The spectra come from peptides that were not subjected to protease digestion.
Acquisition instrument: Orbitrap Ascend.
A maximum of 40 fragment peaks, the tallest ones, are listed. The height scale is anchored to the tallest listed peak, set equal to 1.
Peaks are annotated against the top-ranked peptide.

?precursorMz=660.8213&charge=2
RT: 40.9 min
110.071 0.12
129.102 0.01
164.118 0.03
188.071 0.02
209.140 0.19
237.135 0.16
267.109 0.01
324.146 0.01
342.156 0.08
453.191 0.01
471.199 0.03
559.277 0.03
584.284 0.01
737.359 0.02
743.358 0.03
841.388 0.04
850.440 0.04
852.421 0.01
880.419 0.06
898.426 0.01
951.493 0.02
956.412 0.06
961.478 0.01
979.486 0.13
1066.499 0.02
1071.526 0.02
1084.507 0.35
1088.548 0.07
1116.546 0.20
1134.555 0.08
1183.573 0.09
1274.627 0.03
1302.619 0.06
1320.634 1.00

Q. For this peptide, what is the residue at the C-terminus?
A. Tryptophan, W.

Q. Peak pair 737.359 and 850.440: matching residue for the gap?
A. Spacing 113.081 -> leucine or isoleucine (L/I), residue mass 113.084.

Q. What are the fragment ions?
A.
mz,ion
110.071,immonium H
209.140,a2
237.135,b2
267.109,internal-EH
324.146,y2-H2O
342.156,y2
453.191,y3-H2O
471.199,y3
584.284,y4
737.359,b6
841.388,y6
850.440,b7
951.493,a8
956.412,y7
961.478,b8-H2O
979.486,b8
1066.499,y8-H2O
1084.507,y8
1088.548,a9
1116.546,b9
1183.573,y9
1320.634,precursor

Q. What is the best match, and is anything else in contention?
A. HVKDEQIEHW, 0.99

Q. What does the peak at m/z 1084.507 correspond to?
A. What appears at m/z 1084.507 is y8, namely the last 8 residues (KDEQIEHW), charge 1+.